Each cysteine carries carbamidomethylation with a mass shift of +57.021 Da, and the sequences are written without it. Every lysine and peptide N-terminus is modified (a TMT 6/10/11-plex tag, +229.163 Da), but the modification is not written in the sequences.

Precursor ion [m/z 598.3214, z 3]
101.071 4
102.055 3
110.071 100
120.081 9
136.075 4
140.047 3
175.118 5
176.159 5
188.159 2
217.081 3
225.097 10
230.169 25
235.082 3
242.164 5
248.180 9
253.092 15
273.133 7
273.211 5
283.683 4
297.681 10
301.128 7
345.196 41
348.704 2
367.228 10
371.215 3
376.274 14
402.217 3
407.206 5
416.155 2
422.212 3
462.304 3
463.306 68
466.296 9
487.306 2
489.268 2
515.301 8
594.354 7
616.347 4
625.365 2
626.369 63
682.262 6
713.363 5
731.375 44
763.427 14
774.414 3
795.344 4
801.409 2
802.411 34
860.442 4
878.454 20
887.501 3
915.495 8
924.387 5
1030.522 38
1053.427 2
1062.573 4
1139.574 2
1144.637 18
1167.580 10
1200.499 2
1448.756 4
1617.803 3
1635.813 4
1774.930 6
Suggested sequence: N(+0.98)GLTDAIDHYSK (99%)
Precursor error: +0.8 ppm
Bonds covered: 11 of 11
Species: Nematostella vectensis
Stretches of unproven order: none
Ion assignments:
110.071	H immonium
136.075	Y immonium
217.081	int(TD)
225.097	int(DH-CO)
230.169	whole tag
253.092	int(DH)
273.133	int(HY-CO)
301.128	int(HY)
345.196	b1
376.274	y1
402.217	b2
416.155	int(DHY)
463.306	y2
487.306	a3
515.301	b3
616.347	b4
626.369	y3
713.363	b5-H2O
731.375	b5
763.427	y4
774.414	a6
802.411	b6
860.442	y5-H2O
878.454	y5
887.501	a7
915.495	b7
1030.522	b8
1062.573	y7
1167.580	b9
1448.756	y11

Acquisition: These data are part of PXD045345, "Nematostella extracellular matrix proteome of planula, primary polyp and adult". The biological source of the sample is Nematostella vectensis. The sample: material: decellularized mesoglea (extracellular matrix). Enzymatic digestion was performed using trypsin. Acquisition was done on Q Exactive.